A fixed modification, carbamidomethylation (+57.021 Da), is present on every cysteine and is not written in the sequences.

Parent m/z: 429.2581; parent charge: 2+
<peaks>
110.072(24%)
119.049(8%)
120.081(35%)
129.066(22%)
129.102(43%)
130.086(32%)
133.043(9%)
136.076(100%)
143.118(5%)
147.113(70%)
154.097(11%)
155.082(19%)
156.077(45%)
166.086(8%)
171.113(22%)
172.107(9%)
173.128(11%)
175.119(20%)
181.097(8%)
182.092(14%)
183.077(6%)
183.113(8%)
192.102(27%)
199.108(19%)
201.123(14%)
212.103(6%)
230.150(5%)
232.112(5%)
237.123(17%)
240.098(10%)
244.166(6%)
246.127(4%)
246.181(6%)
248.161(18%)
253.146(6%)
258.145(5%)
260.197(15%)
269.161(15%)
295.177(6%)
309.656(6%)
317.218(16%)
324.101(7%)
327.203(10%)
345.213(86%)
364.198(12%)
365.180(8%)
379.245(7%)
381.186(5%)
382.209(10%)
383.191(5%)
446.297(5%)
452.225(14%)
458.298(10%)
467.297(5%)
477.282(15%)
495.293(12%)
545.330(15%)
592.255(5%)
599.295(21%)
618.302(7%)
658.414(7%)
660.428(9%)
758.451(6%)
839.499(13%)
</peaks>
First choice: QALSIPTK - 99%
Mods: none | Calculated mass: 856.5018 Da | Error: -0.2 ppm | Share of listed intensity explained: 35% | Cleavages seen: 6 of 7 | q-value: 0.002 | Precursor neutral mass: 856.502 Da | Cleavage: one end was not made by the enzyme
Fragment ions: y1-H2O+ (129.102), y1-NH3+ (130.086), y1+ (147.113), a2+ (172.107), b2-H2O+ (182.092), b2-NH3+ (183.077), y2-H2O+ (230.150), y2+ (248.161), b3-H2O+ (295.177), y3-H2O+ (327.203), y3+ (345.213), b4-H2O+ (382.209), b4-NH3+ (383.191), y4+ (458.298), b5-H2O+ (495.293), y5+ (545.330), y6+ (658.414)

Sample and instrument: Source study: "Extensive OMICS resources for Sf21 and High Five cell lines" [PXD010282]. The study covers Spodoptera frugiperda and Trichoplusia ni. Digestion: trypsin. The peak lists were processed by MaxQuant, which moves fragments of known charge to their 1+ m/z.